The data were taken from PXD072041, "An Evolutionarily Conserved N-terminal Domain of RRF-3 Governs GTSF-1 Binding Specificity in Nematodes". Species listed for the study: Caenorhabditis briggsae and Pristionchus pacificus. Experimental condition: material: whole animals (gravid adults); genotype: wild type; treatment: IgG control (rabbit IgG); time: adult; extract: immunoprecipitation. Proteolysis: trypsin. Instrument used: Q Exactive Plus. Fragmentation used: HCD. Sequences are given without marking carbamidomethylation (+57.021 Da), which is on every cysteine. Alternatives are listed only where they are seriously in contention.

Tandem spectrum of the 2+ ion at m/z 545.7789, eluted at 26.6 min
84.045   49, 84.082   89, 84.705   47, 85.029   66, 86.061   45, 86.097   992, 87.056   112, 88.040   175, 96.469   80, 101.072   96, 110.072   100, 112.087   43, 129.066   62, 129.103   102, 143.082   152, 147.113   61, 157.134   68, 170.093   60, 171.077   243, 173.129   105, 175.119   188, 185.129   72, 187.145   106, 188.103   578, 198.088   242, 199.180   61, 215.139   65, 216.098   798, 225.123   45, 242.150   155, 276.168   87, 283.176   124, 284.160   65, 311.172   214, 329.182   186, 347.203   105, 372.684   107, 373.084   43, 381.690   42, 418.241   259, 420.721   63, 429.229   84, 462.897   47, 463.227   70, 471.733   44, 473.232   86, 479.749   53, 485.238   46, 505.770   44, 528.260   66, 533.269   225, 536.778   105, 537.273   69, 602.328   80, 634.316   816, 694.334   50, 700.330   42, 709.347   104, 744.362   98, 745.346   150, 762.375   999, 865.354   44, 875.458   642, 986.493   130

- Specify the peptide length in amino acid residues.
  10 residues in total.

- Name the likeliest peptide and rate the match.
  NTLQTDAATR, near certain

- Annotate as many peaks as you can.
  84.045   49 [imm Q-NH3], 84.082   89 [?], 84.705   47 [?], 85.029   66 [?], 86.061   45 [?], 86.097   992 [imm L/I], 87.056   112 [a1], 88.040   175 [imm D], 96.469   80 [?], 101.072   96 [imm Q], 110.072   100 [?], 112.087   43 [imm R-NH3], 129.066   62 [?], 129.103   102 [?], 143.082   152 [int(AA)], 147.113   61 [?], 157.134   68 [?], 170.093   60 [?], 171.077   243 [?], 173.129   105 [?], 175.119   188 [y1], 185.129   72 [?], 187.145   106 [int(TL-CO)], 188.103   578 [a2], 198.088   242 [b2-H2O], 199.180   61 [?], 215.139   65 [int(TL)], 216.098   798 [b2], 225.123   45 [?], 242.150   155 [int(LQ)], 276.168   87 [y2], 283.176   124 [?], 284.160   65 [?], 311.172   214 [b3-H2O], 329.182   186 [b3], 347.203   105 [y3], 372.684   107 [y7-H2O^2], 373.084   43 [?], 381.690   42 [y7^2], 418.241   259 [y4], 420.721   63 [?], 429.229   84 [y8-H2O^2], 462.897   47 [?], 463.227   70 [?], 471.733   44 [?], 473.232   86 [?], 479.749   53 [y9-H2O^2], 485.238   46 [?], 505.770   44 [?], 528.260   66 [?], 533.269   225 [y5], 536.778   105 [precursor-H2O^2], 537.273   69 [?], 602.328   80 [?], 634.316   816 [y6], 694.334   50 [?], 700.330   42 [?], 709.347   104 [?], 744.362   98 [?], 745.346   150 [y7-NH3], 762.375   999 [y7], 865.354   44 [?], 875.458   642 [y8], 986.493   130 [?]

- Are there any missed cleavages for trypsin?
  None.